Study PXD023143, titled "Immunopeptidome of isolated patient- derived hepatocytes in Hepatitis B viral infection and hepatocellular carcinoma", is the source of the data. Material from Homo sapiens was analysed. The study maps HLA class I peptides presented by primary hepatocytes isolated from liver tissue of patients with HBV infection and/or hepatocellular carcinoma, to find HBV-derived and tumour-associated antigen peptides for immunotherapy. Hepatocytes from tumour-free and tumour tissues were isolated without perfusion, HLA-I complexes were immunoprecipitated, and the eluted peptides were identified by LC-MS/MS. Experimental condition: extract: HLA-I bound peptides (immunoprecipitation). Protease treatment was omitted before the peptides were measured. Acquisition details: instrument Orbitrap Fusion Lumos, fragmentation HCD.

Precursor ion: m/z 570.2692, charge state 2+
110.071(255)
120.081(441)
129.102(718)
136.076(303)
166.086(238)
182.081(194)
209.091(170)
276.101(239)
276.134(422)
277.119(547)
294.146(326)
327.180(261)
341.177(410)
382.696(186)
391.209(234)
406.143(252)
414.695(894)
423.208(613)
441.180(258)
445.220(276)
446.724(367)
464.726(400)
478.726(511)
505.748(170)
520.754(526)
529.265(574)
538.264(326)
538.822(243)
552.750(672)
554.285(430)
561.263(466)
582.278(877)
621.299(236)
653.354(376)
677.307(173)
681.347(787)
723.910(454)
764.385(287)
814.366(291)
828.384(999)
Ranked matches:
1) EPVHHVM[+15.9949]QF | 99%
Formula: C51H74N14O14S
Share of listed intensity explained: 53%
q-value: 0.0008
Source protein: Plexin-D1 (PLXND1, Q9Y4D7)
Organism: Homo sapiens
Order not shown by the fragments: P2-V3, H5-V6
Identified fragments:
110.071(255) <imm(H)>
120.081(441) <imm(F)>
129.102(718) <unknown>
136.076(303) <unknown>
166.086(238) <y1>
182.081(194) <unknown>
209.091(170) <b2-H2O>
276.101(239) <int(M[+15.9949]Q)>
276.134(422) <y2-H2O>
277.119(547) <y2-NH3>
294.146(326) <y2>
327.180(261) <unknown>
341.177(410) <b6-H2O++>
382.696(186) <unknown>
391.209(234) <unknown>
406.143(252) <unknown>
414.695(894) <b7-H2O++>
423.208(613) <unknown>
441.180(258) <y3>
445.220(276) <b4-H2O>
446.724(367) <unknown>
464.726(400) <unknown>
478.726(511) <b8-H2O++>
505.748(170) <y8++>
520.754(526) <unknown>
529.265(574) <unknown>
538.264(326) <unknown>
538.822(243) <unknown>
552.750(672) <unknown>
554.285(430) <unknown>
561.263(466) <precursor-H2O++>
582.278(877) <b5-H2O>
621.299(236) <unknown>
653.354(376) <unknown>
677.307(173) <y5>
681.347(787) <b6-H2O>
723.910(454) <unknown>
764.385(287) <unknown>
814.366(291) <y6>
828.384(999) <b7-H2O>